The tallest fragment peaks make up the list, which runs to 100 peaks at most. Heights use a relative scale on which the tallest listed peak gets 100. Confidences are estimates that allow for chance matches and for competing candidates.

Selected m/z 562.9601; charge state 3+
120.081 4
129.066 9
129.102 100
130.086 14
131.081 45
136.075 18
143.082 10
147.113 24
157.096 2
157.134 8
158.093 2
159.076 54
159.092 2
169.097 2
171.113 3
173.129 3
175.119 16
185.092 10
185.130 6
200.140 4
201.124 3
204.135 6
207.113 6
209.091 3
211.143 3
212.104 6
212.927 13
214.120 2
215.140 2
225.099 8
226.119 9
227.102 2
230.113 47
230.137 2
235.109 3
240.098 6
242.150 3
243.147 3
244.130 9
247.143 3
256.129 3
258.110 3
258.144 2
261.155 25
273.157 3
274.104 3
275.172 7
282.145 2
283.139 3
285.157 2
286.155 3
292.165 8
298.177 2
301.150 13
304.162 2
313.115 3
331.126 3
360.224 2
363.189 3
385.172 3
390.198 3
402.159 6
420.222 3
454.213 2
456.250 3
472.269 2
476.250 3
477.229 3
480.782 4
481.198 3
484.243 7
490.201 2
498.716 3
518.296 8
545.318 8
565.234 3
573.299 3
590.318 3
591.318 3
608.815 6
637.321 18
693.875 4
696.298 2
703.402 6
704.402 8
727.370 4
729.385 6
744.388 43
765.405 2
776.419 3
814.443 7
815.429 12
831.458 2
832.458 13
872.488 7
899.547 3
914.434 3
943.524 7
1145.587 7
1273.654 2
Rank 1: SAAALGASDAKPESAVNK
Estimated confidence: confident
Not ruled out: none close
Modifications: none; Elemental formula: C70H119N21O27; Monoisotopic mass: 1685.8584 Da; Error: +0.0 ppm; Intensity explained: 66%; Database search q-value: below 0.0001; Observed mass: 1685.858 Da
Ions assigned: y1-H2O = 129.10 | b2 = 159.08 | b3 = 230.11 | y2^2 = 131.08 | y7 = 744.39 | y2 = 261.16 | y1 = 147.11 | y13^2 = 637.32 | y1-NH3 = 130.09 | b4 = 301.15 | int(AA) = 143.08 | int(GA) = 129.07 | y2-NH3 = 244.13 | y5 = 518.30 | int(AL-CO) = 157.13 | y8 = 872.49 | y11 = 1145.59 | y9 = 943.52 | int(PESAV) = 484.24 | int(AL) = 185.13 | b3-H2O = 212.10 | y12^2 = 608.82 | y15^2 = 729.39 | y14^2 = 693.88 | y7-NH3 = 727.37 | int(AK) = 200.14 | int(LG) = 171.11 | a4 = 273.16 | int(PESA) = 385.17 | int(ALG) = 242.15 | b4-H2O = 283.14 | int(GASD) = 331.13 | y11^2 = 573.30 | int(ASD) = 274.10 | y2-H2O = 243.15 | int(PE-H2O) = 209.09 | y13 = 1273.65 | y3 = 360.22 | int(AVN) = 285.16 | int(VN) = 214.12 | y9^2 = 472.27 | int(SAV) = 258.14 | int(PE) = 227.10

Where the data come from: The sample material stems from Dreissena polymorpha. Enzyme: trypsin. What were the spectra measured on? Q Exactive.